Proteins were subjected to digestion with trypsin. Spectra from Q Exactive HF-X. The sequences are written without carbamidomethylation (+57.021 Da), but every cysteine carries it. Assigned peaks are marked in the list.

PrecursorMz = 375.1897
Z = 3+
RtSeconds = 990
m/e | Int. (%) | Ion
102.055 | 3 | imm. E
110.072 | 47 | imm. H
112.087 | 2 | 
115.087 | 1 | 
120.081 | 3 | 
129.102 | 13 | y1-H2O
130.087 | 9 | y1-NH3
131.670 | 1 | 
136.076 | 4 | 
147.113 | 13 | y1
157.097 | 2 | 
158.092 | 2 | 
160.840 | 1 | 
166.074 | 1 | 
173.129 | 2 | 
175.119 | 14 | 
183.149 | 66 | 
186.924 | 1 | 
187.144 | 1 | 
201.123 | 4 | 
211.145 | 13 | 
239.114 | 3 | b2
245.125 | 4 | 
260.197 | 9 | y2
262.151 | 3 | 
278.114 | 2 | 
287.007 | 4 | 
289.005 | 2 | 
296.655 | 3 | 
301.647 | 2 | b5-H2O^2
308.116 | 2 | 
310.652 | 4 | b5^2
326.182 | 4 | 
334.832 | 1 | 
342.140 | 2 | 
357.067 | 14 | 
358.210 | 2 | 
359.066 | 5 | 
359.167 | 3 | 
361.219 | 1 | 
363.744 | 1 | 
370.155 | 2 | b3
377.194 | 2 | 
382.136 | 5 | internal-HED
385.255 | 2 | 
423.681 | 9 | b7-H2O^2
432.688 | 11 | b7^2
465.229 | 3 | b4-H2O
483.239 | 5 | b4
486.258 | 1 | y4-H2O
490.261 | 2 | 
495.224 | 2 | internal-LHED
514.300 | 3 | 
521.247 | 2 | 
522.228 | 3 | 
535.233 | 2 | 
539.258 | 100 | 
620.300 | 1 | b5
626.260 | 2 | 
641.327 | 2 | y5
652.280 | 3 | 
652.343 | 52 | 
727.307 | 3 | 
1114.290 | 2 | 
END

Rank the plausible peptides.
#1 HTMLHEDLK (prob. 0.99)

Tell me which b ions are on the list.
b2, b3, b4, b5 and b7.

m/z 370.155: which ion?
Peak m/z 370.155 -> b3: the first 3 residues (HTM), charge 1+.